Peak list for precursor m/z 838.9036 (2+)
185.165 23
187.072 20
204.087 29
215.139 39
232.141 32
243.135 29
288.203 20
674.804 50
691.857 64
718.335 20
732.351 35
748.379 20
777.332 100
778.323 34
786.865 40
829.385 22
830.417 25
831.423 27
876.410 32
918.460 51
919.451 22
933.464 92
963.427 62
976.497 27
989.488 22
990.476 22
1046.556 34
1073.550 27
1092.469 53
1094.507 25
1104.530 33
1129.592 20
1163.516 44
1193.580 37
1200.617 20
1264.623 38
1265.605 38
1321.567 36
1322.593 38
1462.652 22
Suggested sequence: EILGTAQ(+0.98)SVGC(+57.02)NVDGR (confident)
Calculated monoisotopic mass: 1675.7835 Da | Precursor error: +5.4 ppm | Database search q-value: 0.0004 | Protein match: Large ribosomal subunit protein uL11 (RPL12, P30050) | Position in protein: 131-146 | Residues the ladder does not order: E1-I2, G4-T5, G10-D14, G15-R16
Peak identities:
y2 232.141
y7 777.332
y8 876.410
y9 963.427
y10 1092.469
y11 1163.516
y13 1321.567
b2 243.135
a2 215.139

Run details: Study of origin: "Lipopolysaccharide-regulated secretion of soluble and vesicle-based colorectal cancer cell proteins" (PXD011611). The biological source of the sample is Homo sapiens. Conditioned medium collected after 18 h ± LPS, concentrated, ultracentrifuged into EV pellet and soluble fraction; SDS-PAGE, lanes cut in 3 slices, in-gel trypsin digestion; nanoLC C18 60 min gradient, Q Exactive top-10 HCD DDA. Recorded for this sample: health: colorectal cancer. Proteins were digested with trypsin. Instrument: Q Exactive; fragmentation: HCD.